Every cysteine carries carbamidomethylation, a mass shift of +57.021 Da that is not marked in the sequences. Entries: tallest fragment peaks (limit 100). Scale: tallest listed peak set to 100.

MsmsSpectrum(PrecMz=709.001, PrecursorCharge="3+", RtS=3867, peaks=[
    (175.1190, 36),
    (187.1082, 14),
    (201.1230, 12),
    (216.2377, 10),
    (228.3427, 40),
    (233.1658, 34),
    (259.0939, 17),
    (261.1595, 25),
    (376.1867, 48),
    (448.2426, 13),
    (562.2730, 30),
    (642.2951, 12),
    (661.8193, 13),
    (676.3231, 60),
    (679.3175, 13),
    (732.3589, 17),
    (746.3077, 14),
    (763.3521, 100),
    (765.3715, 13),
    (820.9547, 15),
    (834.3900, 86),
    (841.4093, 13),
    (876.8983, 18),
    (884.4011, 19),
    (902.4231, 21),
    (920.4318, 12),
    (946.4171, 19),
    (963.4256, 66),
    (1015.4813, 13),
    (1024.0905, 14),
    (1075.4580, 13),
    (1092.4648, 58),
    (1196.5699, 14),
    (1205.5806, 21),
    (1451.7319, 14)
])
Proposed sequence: LFDVAEGSTLEEASNNCIR, secure, 99%
Modifications: only the fixed ones
Elemental formula: C88H141N25O34S
Theoretical neutral mass: 2123.9793 Da
Matched intensity: 72%
Bond coverage: 12 of 18
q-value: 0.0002
Protein: cGMP-specific 3',5'-cyclic phosphodiesterase (Pde5a, Q8CG03)
Order not fixed by the main ion series: L1-F2, V4-G7, S8-T9, C17-I18
Peak labels:
| m/z | ion |
|---|---|
| 763.3521 | y6 |
| 834.3900 | y7 |
| 963.4256 | y8 |
| 676.3231 | y5 |
| 1092.4648 | y9 |
| 376.1867 | b3 |
| 175.1190 | y1 |
| 233.1658 | a2 |
| 562.2730 | y4 |
| 261.1595 | b2 |
| 902.4231 | b9-18 |
| 1205.5806 | y10 |
| 946.4171 | y8-17 |
| 259.0939 | int(EE) |
| 732.3589 | b7 |
| 448.2426 | y3 |
| 1075.4580 | y9-17 |
| 920.4318 | b9 |

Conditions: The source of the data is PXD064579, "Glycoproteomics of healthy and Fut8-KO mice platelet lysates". Taxonomy: Mus musculus. Experimental condition: material: platelet lysate; extract: HILIC glycopeptide enrichment of tryptic peptides. The protease here was trypsin. MS instrument: Orbitrap Exploris 480 | fragmentation: HCD.